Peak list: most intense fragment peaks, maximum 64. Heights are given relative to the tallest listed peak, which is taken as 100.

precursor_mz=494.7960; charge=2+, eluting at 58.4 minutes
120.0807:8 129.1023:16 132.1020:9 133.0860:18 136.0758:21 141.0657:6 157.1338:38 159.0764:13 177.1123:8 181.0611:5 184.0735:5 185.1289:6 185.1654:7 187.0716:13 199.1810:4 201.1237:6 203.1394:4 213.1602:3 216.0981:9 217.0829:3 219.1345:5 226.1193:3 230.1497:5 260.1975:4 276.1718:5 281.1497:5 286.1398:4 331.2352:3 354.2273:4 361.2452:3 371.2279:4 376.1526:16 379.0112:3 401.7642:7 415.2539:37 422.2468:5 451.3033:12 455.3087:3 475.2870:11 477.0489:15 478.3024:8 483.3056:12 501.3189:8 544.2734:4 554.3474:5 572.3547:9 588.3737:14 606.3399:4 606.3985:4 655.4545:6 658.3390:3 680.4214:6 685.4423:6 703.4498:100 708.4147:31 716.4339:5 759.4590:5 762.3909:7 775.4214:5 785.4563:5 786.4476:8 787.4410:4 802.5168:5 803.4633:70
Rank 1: GEVPKFKAL
Est. probability: 99%
Mods: none | Molecular formula: C47H77N11O12 | Calculated monoisotopic mass: 987.5753 Da
Peak assignments:
132.1020  y1
203.1394  y2
331.2352  y3
478.3024  y4
606.3985  y5
703.4498  y6
802.5168  y7
401.7642  y7++
187.0716  b2
286.1398  b3
786.4476  b7
185.1289  y2-H2O
159.0764  a2
501.3189  PKFK internal
572.3547  PKFKA internal
120.0807  Imm-F

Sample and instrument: organism=Homo sapiens. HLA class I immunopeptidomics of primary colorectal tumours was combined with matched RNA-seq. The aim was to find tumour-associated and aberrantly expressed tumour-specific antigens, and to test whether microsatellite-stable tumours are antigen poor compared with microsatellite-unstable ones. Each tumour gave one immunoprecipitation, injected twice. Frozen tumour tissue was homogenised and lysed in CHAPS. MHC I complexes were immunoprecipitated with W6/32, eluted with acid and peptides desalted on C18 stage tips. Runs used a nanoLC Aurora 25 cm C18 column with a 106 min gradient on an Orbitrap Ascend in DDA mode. Sample details: material: primary tumor tissue (colon); clinical group: colorectal adenocarcinoma; extract: HLA class I peptides (W6/32 immunoprecipitation). A protease was not used on the sample before the peptides were measured. Acquisition was done on Orbitrap Ascend.